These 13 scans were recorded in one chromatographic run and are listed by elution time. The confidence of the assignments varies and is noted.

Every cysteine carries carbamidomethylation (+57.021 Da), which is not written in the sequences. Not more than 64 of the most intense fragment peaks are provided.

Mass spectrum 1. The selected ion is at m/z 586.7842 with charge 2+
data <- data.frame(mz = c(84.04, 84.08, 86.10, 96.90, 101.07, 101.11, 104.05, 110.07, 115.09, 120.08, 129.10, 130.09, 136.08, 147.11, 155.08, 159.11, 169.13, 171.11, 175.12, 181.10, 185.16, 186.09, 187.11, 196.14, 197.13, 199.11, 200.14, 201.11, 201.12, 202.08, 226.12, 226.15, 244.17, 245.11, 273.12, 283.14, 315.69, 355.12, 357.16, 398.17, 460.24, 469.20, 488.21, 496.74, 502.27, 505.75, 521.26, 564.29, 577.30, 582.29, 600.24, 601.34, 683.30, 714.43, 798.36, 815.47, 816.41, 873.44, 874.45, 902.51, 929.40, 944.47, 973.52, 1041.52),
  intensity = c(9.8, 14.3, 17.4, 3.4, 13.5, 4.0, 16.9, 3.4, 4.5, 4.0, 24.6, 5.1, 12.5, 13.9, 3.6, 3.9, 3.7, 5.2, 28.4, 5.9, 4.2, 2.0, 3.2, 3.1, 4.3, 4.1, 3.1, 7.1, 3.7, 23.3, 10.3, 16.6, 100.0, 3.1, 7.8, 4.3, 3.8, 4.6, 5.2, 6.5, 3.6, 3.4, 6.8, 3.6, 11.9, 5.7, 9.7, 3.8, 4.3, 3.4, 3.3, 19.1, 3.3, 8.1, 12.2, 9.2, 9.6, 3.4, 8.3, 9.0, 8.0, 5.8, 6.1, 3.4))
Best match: MPQGDAITDPK
Probability: 0.99
PTMs: none | Calculated mass: 1171.5543 Da | Precursor error: -0.4 ppm | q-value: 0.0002 | Observed mass: 1171.554 Da | Residues the ladder does not order: G4-A6, T8-D9
Matched peaks:
84.04  Imm-Q-NH3
84.08  Imm-K-NH3
86.10  Imm-L/I
101.07  Imm-Q
101.11  Imm-K
104.05  Imm-M
129.10  y1-H2O+
130.09  y1-NH3+
147.11  y1+
201.11  a2+
226.15  y2-H2O+
244.17  y2+
283.14  int. PQG
357.16  b3+
398.17  int. PQGD
460.24  y4+
469.20  int. PQGDA
521.26  y10++
582.29  int. PQGDAI
600.24  b6+
816.41  y8+
929.40  b9+
944.47  y9+
1041.52  y10+

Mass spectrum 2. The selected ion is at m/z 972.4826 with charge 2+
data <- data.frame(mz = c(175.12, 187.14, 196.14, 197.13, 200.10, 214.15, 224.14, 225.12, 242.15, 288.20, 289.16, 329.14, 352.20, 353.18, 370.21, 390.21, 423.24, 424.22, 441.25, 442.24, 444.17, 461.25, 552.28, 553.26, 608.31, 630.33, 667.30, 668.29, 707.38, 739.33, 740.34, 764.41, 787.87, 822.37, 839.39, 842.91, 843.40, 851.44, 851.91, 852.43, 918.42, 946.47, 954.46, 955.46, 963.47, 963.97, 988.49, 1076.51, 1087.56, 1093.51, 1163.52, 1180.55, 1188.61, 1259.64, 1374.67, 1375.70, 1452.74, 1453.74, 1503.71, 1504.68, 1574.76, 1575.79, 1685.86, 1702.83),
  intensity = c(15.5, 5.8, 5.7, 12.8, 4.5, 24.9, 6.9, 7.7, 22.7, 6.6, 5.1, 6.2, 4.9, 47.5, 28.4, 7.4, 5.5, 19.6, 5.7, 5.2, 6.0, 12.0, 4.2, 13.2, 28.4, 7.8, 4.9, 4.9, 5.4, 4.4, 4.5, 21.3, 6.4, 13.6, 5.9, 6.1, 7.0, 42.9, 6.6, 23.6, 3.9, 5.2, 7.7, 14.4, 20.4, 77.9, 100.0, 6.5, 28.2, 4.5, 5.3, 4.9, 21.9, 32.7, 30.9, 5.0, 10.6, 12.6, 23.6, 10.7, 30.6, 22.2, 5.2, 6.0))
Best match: QLQAEDATVHSGVFATNR
Probability: 0.99
PTMs: none | Calculated mass: 1942.9497 Da | Precursor error: +0.5 ppm | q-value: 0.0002 | Observed mass: 1942.951 Da | Residues the ladder does not order: Q1-L2
Matched peaks:
175.12  y1+
200.10  int. QA
214.15  a2+
224.14  b2-H2O+
225.12  b2-NH3+
242.15  b2+
289.16  y2+
329.14  int. QAE
352.20  b3-H2O+
353.18  b3-NH3+
370.21  b3+
390.21  y3+
423.24  b4-H2O+
424.22  b4-NH3+
441.25  b4+
444.17  int. QAED
461.25  y4+
552.28  b5-H2O+
553.26  b5-NH3+
608.31  y5+
630.33  y12++
667.30  b6-H2O+
668.29  b6-NH3+
707.38  y6+
739.33  b7-NH3+
764.41  y7+
787.87  y15++
839.39  b8-H2O+
842.91  y16-H2O++
843.40  y16-NH3++
851.44  y8+
851.91  y16++
963.47  precursor-H2O++
963.97  precursor-NH3++
988.49  y9+
1076.51  b10-NH3+
1087.56  y10+
1093.51  b10+
1163.52  b11-NH3+
1180.55  b11+
1188.61  y11+
1259.64  y12+
1374.67  y13+
1503.71  y14+
1574.76  y15+
1702.83  y16+

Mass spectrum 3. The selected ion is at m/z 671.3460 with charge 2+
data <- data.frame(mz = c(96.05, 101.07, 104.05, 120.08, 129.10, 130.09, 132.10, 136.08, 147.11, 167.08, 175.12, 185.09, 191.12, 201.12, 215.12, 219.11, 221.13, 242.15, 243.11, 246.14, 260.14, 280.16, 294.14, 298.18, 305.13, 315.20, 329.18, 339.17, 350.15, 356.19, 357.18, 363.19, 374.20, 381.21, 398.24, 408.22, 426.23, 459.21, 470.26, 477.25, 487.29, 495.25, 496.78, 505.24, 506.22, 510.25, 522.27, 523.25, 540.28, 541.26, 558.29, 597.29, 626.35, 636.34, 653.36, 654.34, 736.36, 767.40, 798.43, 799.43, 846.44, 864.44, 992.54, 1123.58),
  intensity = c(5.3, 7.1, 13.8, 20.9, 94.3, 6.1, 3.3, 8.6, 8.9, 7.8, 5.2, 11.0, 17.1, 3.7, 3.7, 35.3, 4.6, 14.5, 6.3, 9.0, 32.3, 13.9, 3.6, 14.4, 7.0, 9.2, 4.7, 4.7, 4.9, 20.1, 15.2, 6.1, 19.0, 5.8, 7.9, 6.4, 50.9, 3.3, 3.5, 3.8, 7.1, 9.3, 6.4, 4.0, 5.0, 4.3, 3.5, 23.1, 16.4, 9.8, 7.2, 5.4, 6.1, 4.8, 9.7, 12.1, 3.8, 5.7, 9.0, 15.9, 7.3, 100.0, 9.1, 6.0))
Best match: FAMKPGLSFSEK
Probability: 0.99
PTMs: none | Calculated mass: 1340.6799 Da | Precursor error: -1.8 ppm | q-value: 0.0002 | Observed mass: 1340.677 Da | Residues the ladder does not order: F1-A2, G6-L7, S10-E11
Matched peaks:
104.05  Imm-M
120.08  Imm-F
129.10  y1-H2O+
130.09  y1-NH3+
147.11  y1+
191.12  a2+
219.11  b2+
350.15  b3+
363.19  y3+
496.78  y9++
510.25  y4+
597.29  y5+
767.40  y7+
846.44  y8-H2O+
864.44  y8+
992.54  y9+
1123.58  y10+

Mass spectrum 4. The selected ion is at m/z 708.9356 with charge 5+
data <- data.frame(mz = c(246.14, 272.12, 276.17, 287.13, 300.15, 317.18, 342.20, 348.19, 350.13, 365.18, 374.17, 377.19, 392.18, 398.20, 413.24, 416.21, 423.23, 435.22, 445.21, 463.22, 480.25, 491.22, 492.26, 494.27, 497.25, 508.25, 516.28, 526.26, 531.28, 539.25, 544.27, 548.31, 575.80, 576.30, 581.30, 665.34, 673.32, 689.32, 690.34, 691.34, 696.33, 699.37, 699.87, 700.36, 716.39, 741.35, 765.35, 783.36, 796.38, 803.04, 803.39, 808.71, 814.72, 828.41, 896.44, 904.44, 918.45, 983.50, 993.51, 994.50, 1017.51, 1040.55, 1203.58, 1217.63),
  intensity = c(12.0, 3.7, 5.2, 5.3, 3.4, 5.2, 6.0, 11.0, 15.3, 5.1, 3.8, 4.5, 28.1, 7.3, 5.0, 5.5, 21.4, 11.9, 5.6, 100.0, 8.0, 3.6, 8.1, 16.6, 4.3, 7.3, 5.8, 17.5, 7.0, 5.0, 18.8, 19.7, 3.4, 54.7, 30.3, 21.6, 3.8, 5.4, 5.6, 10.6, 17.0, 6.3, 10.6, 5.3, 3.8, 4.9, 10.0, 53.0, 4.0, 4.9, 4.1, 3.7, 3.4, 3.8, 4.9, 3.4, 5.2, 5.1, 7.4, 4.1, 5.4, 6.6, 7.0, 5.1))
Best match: (ac)-TTSTSNQM(ox)VKPYQGDPQMGHLSTPISDSAFTR
Probability: 0.50
Lower-ranked matches: (ac)-TTSTSNQMVKPYQGDPQM(ox)GHLSTPISDSAFTR, 0.35; none of these, 0.15
The fragments leave the site open.
Observed mass: 3539.642 Da
Matched peaks (top candidate):
276.17  y2+
392.18  y7++
423.23  y3+
494.27  y4+
497.25  y9++
581.30  y5+
696.33  y6+
765.35  y7-H2O+
783.36  y7+
896.44  y8+
993.51  y9+

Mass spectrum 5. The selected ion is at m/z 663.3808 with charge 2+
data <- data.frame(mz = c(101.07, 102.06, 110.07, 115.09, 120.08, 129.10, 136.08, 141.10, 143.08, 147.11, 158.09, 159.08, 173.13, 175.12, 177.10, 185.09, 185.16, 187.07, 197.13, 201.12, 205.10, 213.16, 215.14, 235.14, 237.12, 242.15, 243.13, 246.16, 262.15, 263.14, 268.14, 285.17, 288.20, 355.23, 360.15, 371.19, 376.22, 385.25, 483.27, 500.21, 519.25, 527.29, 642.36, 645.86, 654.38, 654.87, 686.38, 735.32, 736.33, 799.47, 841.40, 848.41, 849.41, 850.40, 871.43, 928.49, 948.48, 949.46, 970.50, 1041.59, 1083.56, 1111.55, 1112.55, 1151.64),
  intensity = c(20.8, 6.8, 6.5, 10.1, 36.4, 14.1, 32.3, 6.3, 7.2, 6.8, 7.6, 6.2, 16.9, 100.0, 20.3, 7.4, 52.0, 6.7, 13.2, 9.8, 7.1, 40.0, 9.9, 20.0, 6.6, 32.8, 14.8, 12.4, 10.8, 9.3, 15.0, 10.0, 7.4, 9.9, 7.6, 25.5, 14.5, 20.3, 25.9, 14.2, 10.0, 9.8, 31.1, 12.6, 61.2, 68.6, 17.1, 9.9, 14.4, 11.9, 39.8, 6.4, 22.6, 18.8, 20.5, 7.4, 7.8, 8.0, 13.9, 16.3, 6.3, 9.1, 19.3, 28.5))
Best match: QRLELPIVSDR
Probability: 0.90
PTMs: none | Calculated mass: 1324.7463 Da | Precursor error: +0.6 ppm | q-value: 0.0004 | Observed mass: 1324.747 Da | Residues the ladder does not order: Q1-R2, L3-E4, P6-D10
Matched peaks:
101.07  a1+
102.06  Imm-E
158.09  y1-NH3+
175.12  y1+
268.14  b2-NH3+
285.17  b2+
360.15  y3-NH3+
527.29  b4+
654.38  precursor-H2O++
654.87  precursor-NH3++
686.38  y6+
799.47  y7+
1041.59  y9+
1151.64  b10+

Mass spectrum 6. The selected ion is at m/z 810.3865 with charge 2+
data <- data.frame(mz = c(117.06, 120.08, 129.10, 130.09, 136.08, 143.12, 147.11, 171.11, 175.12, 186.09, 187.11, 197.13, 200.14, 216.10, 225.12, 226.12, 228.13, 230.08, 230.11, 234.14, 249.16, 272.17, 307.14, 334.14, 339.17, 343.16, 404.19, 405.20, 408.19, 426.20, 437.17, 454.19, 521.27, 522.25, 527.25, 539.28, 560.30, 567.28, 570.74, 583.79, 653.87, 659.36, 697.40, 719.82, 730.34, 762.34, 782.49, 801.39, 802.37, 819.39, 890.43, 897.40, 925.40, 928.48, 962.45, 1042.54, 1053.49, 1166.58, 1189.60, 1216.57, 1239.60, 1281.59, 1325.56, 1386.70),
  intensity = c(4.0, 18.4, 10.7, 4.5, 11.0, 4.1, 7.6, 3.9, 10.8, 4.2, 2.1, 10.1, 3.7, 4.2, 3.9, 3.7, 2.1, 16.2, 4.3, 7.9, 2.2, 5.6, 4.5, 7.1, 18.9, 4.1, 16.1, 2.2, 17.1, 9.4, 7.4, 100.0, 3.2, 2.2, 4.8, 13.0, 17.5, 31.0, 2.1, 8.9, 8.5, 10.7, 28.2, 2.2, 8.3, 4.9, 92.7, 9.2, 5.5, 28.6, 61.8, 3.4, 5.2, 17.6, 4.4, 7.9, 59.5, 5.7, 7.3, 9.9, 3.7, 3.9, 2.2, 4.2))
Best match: (pyro)-QINDLYACVRPCK
Probability: 0.99
PTMs: cyclisation to pyroglutamate on the N-terminus | Calculated mass: 1618.7596 Da | Precursor error: -0.7 ppm | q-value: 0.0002 | Observed mass: 1618.758 Da | Residues the ladder does not order: Q1-I2
Matched peaks:
129.10  y1-H2O+
130.09  y1-NH3+
136.08  Imm-Y
147.11  y1+
197.13  a2+
200.14  int. IN-CO
225.12  b2+
228.13  int. IN
230.08  int. ND
307.14  y2+
339.17  b3+
343.16  int. IND
404.19  y3+
426.20  a4+
437.17  b4-NH3+
454.19  b4+
527.25  y8++
539.28  a5+
560.30  y4+
567.28  b5+
583.79  y9++
659.36  y5+
730.34  b6+
802.37  y6-NH3+
819.39  y6+
890.43  y7+
1053.49  y8+
1166.58  y9+
1216.57  b10+

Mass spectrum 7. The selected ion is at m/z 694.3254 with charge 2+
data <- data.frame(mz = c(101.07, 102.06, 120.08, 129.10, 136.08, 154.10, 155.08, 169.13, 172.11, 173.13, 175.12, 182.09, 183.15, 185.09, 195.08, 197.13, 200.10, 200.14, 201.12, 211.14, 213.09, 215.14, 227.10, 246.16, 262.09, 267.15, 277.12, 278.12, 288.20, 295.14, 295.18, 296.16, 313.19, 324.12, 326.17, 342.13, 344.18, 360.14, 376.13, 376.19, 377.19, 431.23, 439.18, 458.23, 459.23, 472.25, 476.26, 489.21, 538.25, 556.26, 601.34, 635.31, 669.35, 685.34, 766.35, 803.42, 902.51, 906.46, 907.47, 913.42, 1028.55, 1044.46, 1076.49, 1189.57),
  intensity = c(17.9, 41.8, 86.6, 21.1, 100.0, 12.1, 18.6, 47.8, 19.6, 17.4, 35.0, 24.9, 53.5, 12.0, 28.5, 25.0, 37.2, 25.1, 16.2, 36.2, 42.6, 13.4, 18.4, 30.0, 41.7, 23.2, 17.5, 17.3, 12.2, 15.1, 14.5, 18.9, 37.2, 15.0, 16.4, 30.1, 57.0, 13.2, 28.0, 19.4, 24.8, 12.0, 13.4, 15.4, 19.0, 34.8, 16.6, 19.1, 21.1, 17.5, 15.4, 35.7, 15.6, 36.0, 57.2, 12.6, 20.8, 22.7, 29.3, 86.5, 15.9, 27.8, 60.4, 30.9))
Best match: ETEPVLNM(ox)NPLD
Probability: 0.90
PTMs: oxidation on M8 | Calculated mass: 1386.6337 Da | Precursor error: +1.8 ppm | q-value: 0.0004 | Observed mass: 1386.636 Da | Residues the ladder does not order: E1-E3, P4-V5, N7-M8, P10-D12
Matched peaks:
102.06  a1+
213.09  b2-H2O+
326.17  y3-H2O+
342.13  b3-H2O+
344.18  y3+
360.14  b3+
376.13  int. NM(ox)N
439.18  b4-H2O+
458.23  y4+
538.25  b5-H2O+
556.26  b5+
669.35  b6+
685.34  int. PVLNM(ox)N
1044.46  b9+

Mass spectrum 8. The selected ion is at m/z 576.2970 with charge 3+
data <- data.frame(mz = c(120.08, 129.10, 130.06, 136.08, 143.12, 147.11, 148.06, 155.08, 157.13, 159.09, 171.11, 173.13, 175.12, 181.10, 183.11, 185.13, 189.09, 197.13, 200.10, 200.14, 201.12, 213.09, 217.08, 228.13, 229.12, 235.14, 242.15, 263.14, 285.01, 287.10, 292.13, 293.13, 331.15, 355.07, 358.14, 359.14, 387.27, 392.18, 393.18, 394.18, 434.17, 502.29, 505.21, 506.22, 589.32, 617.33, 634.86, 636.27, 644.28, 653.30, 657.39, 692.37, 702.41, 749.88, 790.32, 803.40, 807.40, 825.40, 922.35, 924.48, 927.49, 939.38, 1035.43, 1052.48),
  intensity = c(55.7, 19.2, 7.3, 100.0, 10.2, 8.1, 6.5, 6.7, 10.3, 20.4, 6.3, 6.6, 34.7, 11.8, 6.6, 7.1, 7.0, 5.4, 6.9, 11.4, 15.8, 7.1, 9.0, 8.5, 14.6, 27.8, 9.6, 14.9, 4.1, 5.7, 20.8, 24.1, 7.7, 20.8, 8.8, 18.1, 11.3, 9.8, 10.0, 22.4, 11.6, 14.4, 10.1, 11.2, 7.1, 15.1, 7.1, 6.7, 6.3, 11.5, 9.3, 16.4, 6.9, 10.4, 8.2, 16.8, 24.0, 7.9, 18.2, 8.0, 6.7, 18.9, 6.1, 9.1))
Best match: IDDDRPIVWDDLVR
Probability: 0.99
PTMs: none | Calculated mass: 1725.8686 Da | Precursor error: +0.3 ppm | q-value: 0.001 | Observed mass: 1725.869 Da | Residues the ladder does not order: R5-I7, L12-V13
Matched peaks:
159.09  Imm-W
175.12  y1+
201.12  a2+
229.12  b2+
387.27  y3+
502.29  y4+
617.33  y5+
634.86  y10++
692.37  y11++
749.88  y12++
803.40  y6+
807.40  y13++
825.40  b7+
924.48  b8+

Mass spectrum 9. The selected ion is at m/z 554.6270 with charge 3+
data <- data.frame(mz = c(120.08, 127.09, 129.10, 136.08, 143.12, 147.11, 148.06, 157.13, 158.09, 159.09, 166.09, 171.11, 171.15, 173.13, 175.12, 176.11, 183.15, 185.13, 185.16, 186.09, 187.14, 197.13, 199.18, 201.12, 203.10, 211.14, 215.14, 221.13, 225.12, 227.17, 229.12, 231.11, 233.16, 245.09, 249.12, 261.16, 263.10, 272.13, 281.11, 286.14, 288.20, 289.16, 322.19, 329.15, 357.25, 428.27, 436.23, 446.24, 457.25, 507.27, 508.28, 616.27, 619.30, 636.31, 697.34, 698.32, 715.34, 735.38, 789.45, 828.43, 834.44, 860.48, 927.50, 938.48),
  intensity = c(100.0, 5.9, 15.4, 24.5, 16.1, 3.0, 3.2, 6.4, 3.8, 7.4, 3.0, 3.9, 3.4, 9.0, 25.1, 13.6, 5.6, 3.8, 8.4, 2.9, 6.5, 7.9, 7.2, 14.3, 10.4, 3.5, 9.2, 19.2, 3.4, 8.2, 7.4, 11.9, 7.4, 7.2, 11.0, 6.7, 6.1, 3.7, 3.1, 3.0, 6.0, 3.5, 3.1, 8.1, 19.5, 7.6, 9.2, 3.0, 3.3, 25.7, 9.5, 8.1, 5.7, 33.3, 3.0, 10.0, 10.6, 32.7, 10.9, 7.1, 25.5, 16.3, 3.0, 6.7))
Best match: LGNSPM(ox)VLVVEAFNR
Probability: 0.99
PTMs: oxidation on M6 | Calculated mass: 1660.8607 Da | Precursor error: -0.9 ppm | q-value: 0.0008 | Observed mass: 1660.859 Da | Residues the ladder does not order: L1-G2, N3-M6
Matched peaks:
120.08  Imm-F
143.12  a2+
158.09  y1-NH3+
171.11  b2+
175.12  y1+
201.12  int. VE-CO
229.12  int. VE
245.09  int. PM(ox)
272.13  y2-NH3+
289.16  y2+
436.23  y3+
457.25  int. PM(ox)VL
507.27  y4+
616.27  b6+
636.31  y5+
697.34  b7-H2O+
698.32  b7-NH3+
715.34  b7+
735.38  y6+
828.43  b8+
834.44  y7+
927.50  b9+

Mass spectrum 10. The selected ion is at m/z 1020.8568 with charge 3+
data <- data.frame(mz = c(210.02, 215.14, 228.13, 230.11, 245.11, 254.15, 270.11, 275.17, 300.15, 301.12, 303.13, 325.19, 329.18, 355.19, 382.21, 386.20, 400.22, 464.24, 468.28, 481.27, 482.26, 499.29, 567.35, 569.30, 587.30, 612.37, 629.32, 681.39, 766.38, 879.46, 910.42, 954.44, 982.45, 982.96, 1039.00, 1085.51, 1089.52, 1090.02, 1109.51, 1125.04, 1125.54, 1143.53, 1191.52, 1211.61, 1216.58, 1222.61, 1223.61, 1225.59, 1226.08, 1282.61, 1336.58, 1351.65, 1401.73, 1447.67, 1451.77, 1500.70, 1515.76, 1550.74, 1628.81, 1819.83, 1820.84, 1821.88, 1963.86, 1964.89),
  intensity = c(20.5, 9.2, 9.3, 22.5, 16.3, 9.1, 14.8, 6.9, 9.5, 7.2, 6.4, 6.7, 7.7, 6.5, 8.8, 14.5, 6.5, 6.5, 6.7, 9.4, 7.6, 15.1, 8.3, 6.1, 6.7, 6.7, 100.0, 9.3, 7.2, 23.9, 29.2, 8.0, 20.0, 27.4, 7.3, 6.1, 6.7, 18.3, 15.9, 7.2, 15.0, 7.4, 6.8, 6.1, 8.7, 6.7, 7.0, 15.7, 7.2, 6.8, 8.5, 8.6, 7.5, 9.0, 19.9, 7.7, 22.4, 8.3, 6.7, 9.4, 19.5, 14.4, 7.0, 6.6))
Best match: GLTQVLSLATLGSPGDAQELDDLHPQEQK
Probability: 0.99
PTMs: none | Calculated mass: 3059.5411 Da | Precursor error: +2.4 ppm | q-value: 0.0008 | Observed mass: 3059.549 Da | Residues the ladder does not order: G1-Q4, S7-L8, G12-S13, P14-D16, A17-Q18, P25-E27, Q28-K29
Matched peaks:
215.14  int. LT
228.13  int. QV
230.11  int. TQ
254.15  b3-H2O+
270.11  int. PGD
275.17  y2+
329.18  int. TQV
355.19  int. LGSP
382.21  b4-H2O+
386.20  y3-H2O+
400.22  b4+
481.27  b5-H2O+
482.26  b5-NH3+
499.29  b5+
612.37  b6+
629.32  y5+
681.39  b7-H2O+
766.38  y6+
879.46  y7+
910.42  y16++
982.45  y18++
982.96  y18++ iso1
1039.00  y19++
1089.52  y20++
1109.51  y9+
1125.04  y21++
1125.54  y21++ iso1
1216.58  y23-NH3++
1222.61  y10+
1223.61  y10+ iso1
1351.65  y11+
1550.74  y13+
1819.83  y16+
1820.84  y16+ iso1
1963.86  y18+

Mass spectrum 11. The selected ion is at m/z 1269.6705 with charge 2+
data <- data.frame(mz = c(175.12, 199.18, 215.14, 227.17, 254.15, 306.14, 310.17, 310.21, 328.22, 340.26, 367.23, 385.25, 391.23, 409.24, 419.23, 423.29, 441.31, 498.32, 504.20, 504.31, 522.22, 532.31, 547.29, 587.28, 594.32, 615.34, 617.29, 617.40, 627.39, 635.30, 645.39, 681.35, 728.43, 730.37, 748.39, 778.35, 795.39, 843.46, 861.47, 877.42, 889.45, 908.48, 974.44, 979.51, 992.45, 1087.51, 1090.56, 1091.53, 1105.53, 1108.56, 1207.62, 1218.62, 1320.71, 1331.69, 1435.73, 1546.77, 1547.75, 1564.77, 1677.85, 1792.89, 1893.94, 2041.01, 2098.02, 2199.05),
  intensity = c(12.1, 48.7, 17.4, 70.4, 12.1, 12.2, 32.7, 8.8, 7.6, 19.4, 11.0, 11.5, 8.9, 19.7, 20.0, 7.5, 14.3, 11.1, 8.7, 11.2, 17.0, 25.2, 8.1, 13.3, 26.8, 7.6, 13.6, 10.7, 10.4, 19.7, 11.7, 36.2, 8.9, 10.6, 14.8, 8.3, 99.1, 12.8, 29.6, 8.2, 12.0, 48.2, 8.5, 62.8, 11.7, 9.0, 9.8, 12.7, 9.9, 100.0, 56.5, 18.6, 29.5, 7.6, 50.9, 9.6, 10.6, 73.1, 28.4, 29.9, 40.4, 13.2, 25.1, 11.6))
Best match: IILTGFTDIEDLVEAINSGQVYK
Probability: 0.99
PTMs: none | Calculated mass: 2537.3265 Da | Precursor error: -0.0 ppm | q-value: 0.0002 | Observed mass: 2537.326 Da | Residues the ladder does not order: G19-Q20, Y22-K23
Matched peaks:
199.18  a2+
215.14  int. LT
227.17  b2+
306.14  int. TGF
310.17  y2+
310.21  int. ILT-H2O
328.22  int. ILT
340.26  b3+
385.25  int. ILTG
391.23  y3-H2O+
409.24  y3+
419.23  int. LTGF
423.29  b4-H2O+
441.31  b4+
498.32  b5+
594.32  y5+
617.40  a6+
627.39  b6-H2O+
645.39  b6+
681.35  y6+
728.43  b7-H2O+
795.39  y7+
843.46  b8-H2O+
861.47  b8+
908.48  y8+
979.51  y9+
1090.56  y10-H2O+
1091.53  y10-NH3+
1108.56  y10+
1207.62  y11+
1218.62  b11+
1320.71  y12+
1331.69  b12+
1435.73  y13+
1546.77  y14-H2O+
1547.75  y14-NH3+
1564.77  y14+
1677.85  y15+
1792.89  y16+
1893.94  y17+
2041.01  y18+
2098.02  y19+
2199.05  y20+

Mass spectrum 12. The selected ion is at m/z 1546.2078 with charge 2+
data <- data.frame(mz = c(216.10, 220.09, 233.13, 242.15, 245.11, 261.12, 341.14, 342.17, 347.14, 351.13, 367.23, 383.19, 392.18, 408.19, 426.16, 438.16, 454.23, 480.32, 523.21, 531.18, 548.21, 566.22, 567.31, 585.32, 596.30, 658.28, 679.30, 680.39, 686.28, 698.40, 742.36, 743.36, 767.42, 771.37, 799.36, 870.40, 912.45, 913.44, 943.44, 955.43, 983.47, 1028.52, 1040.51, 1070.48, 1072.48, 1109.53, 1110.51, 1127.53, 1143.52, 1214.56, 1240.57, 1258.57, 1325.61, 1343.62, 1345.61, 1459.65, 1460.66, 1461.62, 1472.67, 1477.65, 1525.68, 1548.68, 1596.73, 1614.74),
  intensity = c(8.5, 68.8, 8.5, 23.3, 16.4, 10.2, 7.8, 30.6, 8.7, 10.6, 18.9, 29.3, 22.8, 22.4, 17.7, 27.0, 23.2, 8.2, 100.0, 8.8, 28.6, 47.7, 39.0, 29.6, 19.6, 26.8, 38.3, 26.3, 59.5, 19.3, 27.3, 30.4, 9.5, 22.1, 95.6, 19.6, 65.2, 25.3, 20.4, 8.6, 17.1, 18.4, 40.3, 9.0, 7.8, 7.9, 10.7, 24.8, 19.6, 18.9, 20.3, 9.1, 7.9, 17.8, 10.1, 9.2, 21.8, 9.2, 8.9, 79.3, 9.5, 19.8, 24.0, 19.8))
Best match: EASIALLSNEDAEEAAPYFDYIIQSMSN
Probability: 0.90
PTMs: none | Calculated mass: 3090.4016 Da | Precursor error: -0.2 ppm | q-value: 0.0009 | Observed mass: 3090.401 Da | Residues the ladder does not order: E1-L6, S8-E10, D11-E13, P17-F19, D20-I22, S27-N28
Matched peaks:
216.10  int. QS
220.09  y2+
233.13  int. PY-CO
242.15  int. IQ
261.12  int. PY
347.14  int. QSM
351.13  y3+
383.19  b4-H2O+
392.18  int. DYI
408.19  int. PYF
426.16  int. YFD
438.16  y4+
454.23  b5-H2O+
523.21  int. PYFD
548.21  y5-H2O+
566.22  y5+
567.31  b6-H2O+
585.32  b6+
679.30  y6+
680.39  b7-H2O+
686.28  int. PYFDY
698.40  b7+
767.42  b8-H2O+
799.36  int. PYFDYI
1028.52  b10+
1070.48  y9+
1325.61  b13-H2O+
1343.62  b13+
1459.65  y12-H2O+
1472.67  b14+
1477.65  y12+
1525.68  b15-H2O+
1548.68  y13+
1596.73  b16-H2O+
1614.74  b16+

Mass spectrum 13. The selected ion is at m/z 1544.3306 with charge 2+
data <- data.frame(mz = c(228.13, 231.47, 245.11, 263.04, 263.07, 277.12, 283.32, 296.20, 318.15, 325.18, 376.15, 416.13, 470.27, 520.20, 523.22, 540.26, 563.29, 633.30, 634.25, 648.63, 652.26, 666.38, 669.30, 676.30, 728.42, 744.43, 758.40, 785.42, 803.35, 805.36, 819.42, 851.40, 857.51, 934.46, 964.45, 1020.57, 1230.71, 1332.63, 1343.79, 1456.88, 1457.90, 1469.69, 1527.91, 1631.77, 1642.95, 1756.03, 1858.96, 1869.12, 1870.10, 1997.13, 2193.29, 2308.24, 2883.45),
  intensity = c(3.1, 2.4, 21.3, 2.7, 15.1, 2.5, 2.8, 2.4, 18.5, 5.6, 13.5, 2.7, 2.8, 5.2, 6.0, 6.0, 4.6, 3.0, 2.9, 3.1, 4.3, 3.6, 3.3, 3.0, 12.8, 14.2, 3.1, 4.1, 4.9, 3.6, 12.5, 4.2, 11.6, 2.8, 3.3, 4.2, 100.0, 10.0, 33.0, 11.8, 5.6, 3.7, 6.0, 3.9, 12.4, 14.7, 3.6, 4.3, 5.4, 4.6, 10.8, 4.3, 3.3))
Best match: DM(ox)IFEQDPVQILDALLPLYITNQILR
Probability: 0.99
PTMs: oxidation on M2 | Calculated mass: 3086.6362 Da | Precursor error: +3.4 ppm | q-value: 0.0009 | Observed mass: 3086.647 Da | Residues the ladder does not order: D1-M2, Q6-D7, P8-Q10, P17-L18, T21-R26
Matched peaks:
228.13  int. VQ
263.07  b2+
325.18  int. PVQ
376.15  b3+
520.20  int. FEQD
523.22  b4+
634.25  b5-H2O+
652.26  b5+
666.38  int. PVQILD
744.43  y6+
857.51  y7+
1020.57  y8+
1230.71  y10+
1343.79  y11+
1456.88  y12+
1527.91  y13+
1631.77  b14+
1642.95  y14+
1756.03  y15+
1869.12  y16+
2193.29  y19+

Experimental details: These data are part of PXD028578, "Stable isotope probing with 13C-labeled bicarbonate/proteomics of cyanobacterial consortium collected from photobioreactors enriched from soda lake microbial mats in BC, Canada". Sample from Phormidium sp. OSCR. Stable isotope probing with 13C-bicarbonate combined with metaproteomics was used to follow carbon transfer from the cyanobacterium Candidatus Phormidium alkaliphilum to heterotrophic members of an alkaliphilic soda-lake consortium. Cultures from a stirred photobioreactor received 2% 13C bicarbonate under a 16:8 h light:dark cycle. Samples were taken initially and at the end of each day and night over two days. Sample conditions: material: cell pellet; treatment: 13C-bicarbonate (2% 13C); setting: stirred photobioreactor, 16:8 h light:dark. Digestion was done with trypsin. MS2 spectra: HCD, acquired on Q Exactive.